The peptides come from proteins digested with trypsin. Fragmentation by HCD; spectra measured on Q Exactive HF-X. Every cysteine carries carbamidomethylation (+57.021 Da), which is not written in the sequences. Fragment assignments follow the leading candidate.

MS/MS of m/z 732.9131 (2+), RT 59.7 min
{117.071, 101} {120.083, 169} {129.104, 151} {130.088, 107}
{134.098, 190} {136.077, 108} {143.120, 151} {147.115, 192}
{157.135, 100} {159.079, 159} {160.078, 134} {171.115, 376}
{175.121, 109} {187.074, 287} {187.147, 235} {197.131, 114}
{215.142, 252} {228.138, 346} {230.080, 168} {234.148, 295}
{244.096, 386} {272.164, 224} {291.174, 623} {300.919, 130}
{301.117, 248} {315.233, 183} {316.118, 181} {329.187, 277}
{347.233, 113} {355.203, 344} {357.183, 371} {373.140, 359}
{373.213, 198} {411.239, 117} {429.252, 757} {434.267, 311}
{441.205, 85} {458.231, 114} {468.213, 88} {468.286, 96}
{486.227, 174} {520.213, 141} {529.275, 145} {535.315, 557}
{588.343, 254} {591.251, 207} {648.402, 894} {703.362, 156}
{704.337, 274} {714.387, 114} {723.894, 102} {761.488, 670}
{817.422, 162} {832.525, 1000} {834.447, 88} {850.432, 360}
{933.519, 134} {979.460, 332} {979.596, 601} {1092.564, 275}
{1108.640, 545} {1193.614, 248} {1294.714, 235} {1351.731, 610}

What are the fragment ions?
120.083 (F immonium) | 129.104 (y1-H2O) | 130.088 (y1-NH3) | 143.120 (a2) | 147.115 (y1) | 171.115 (b2) | 187.074 (internal GE) | 187.147 (internal LT-CO) | 197.131 (internal LT-H2O) | 215.142 (internal LT) | 228.138 (b3) | 234.148 (y2) | 244.096 (internal GGE) | 316.118 (internal GEE) | 329.187 (a4) | 347.233 (y3) | 357.183 (b4) | 373.140 (internal GGEE) | 434.267 (y4) | 458.231 (a5) | 468.213 (b5-H2O) | 486.227 (b5) | 535.315 (y5) | 648.402 (y6) | 704.337 (b7) | 761.488 (y7) | 817.422 (b8) | 832.525 (y8) | 979.596 (y9) | 1108.640 (y10) | 1294.714 (y12) | 1351.731 (y13)

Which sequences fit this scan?
IGGEEFAILTSLSK - firm, 99%
Likely also present: TGLTIEFDGGIWR [z=2] - 159.079 (b2) | 175.121 (y1) | 272.164 (b3) | 373.213 (b4) | 703.362 (y6) | 850.432 (y7) | 1092.564 (y9) | 1193.614 (y10)